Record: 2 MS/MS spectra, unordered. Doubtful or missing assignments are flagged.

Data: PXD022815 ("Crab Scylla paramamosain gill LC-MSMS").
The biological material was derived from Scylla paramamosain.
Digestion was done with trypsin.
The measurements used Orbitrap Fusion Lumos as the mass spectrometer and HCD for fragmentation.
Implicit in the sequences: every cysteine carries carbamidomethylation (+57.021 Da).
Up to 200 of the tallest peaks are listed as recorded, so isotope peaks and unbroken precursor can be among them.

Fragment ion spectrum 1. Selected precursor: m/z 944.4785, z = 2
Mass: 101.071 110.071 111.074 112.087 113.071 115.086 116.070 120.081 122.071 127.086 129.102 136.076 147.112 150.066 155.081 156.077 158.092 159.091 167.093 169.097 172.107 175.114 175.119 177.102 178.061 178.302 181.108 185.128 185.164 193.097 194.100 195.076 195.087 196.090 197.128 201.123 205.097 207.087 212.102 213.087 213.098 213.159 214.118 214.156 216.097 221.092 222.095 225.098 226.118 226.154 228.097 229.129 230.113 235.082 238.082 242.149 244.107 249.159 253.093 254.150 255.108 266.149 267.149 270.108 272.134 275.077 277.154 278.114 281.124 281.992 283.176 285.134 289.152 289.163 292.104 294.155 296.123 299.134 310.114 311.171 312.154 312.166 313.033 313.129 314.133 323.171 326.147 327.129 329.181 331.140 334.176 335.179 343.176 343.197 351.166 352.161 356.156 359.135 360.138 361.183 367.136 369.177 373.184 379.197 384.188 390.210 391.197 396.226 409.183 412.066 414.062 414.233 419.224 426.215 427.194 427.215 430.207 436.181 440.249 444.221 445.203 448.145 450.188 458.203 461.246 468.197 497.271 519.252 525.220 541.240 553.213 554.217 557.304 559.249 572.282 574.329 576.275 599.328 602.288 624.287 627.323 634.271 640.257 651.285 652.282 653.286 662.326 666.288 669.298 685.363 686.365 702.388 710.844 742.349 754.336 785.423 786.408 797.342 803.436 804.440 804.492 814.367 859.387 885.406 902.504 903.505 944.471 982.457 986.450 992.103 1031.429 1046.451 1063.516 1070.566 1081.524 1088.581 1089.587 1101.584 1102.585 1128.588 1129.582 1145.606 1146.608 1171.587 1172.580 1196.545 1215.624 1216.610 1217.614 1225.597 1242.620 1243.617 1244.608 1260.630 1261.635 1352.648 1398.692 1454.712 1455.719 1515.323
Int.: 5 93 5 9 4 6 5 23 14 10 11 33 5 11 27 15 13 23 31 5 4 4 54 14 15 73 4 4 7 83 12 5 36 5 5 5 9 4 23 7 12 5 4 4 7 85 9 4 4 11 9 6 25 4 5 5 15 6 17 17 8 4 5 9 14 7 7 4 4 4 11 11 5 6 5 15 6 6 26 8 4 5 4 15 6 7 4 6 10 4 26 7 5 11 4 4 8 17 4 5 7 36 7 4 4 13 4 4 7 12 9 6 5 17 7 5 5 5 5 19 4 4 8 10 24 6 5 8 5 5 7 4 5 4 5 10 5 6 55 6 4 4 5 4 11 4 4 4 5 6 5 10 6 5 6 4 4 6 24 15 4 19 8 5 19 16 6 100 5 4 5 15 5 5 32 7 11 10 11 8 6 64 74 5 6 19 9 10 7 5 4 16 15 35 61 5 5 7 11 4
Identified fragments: [(175.119, "y(1)"), (289.163, "y(2)"), (390.210, "y(3)"), (461.246, "y(4)"), (574.329, "y(5)"), (702.388, "y(6)"), (803.436, "y(7)"), (902.504, "y(8)"), (1088.581, "y(9)"), (1145.606, "y(10)"), (1260.630, "y(11)"), (1454.712, "y(13)"), (221.092, "b(2)"), (334.176, "b(3)"), (627.323, "b(6)"), (742.349, "b(7)"), (158.092, "y(1)-NH3"), (272.134, "y(2)-NH3"), (373.184, "y(3)-NH3"), (444.221, "y(4)-NH3"), (557.304, "y(5)-NH3"), (685.363, "y(6)-NH3"), (785.423, "y(7)-H2O"), (786.408, "y(7)-NH3"), (1070.566, "y(9)-H2O"), (1128.588, "y(10)-NH3"), (1242.620, "y(11)-H2O"), (193.097, "a(2)"), (599.328, "a(6)"), (294.155, "internal-VGH"), (310.114, "internal-GHN[Deamidated]"), (311.171, "internal-VTQ-H2O"), (329.181, "internal-VTQ"), (343.176, "internal-GWV"), (343.197, "internal-TQI"), (359.135, "internal-N[Deamidated]GW"), (367.136, "internal-GHN[Deamidated]G"), (409.183, "internal-VGHN[Deamidated]"), (414.233, "internal-TQIA"), (458.203, "internal-N[Deamidated]GWV"), (101.071, "imm(Q)"), (110.071, "imm(H)"), (112.087, "imm(R-NH3)"), (136.076, "imm(Y)"), (159.091, "imm(W)"), (111.074, "imm(H) iso1"), (194.100, "a(2) iso1"), (222.095, "b(2) iso1"), (335.179, "b(3) iso1"), (360.138, "internal-N[Deamidated]GW iso1"), (686.365, "y(6)-NH3 iso1"), (804.440, "y(7) iso1"), (903.505, "y(8) iso1"), (1089.587, "y(9) iso1"), (1129.582, "y(10)-NH3 iso1"), (1146.608, "y(10) iso1"), (1243.617, "y(11)-H2O iso1"), (1261.635, "y(11) iso1"), (1455.719, "y(13) iso1")]
Peptide candidates:
1. GYLVGHN[Deamidated]GWVTQIATNR as its M+1 isotope | highly likely
Elemental formula: C84H127N25O25; Monoisotopic mass: 1885.9435 Da; Matched intensity: 45%; Protein: Small ribosomal subunit protein RACK1 (O3P69_009504, A0A068CA57); Location: 9-25; Protein's organism: Scylla paramamosain

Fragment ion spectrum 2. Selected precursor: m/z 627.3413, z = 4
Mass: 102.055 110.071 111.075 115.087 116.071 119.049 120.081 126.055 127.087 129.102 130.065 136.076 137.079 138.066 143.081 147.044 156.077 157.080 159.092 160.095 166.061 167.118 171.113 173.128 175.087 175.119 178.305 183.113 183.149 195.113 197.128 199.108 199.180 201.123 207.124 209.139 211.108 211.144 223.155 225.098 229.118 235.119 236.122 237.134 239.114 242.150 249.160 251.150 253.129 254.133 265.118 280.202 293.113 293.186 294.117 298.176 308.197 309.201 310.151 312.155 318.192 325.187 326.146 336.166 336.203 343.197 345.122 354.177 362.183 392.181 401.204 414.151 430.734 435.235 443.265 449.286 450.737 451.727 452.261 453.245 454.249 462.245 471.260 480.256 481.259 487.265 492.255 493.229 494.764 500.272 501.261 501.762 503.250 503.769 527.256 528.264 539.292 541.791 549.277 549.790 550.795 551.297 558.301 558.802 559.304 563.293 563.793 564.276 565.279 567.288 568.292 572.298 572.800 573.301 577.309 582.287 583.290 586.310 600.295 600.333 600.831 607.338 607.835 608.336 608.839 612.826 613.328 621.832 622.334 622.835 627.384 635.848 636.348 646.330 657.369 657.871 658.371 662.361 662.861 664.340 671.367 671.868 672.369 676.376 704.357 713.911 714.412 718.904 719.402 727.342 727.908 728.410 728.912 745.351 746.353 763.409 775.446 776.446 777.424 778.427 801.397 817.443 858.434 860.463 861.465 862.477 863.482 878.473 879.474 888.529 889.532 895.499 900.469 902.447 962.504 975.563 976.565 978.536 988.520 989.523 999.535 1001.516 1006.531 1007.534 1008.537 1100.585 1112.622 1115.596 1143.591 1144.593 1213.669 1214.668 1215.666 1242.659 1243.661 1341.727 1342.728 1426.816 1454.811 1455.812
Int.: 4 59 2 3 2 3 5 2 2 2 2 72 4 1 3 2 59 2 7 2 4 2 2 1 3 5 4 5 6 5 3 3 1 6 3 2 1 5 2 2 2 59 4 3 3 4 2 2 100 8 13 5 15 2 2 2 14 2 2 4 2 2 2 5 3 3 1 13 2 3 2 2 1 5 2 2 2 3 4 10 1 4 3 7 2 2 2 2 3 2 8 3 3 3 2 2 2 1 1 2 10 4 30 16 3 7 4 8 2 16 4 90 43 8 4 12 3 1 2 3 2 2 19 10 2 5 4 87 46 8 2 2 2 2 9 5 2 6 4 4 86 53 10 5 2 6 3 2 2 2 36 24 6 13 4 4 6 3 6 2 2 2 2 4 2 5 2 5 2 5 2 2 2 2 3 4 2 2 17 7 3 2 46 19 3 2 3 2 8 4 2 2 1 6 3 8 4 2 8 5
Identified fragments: nothing assigned
Peptide candidates: no peptide assigned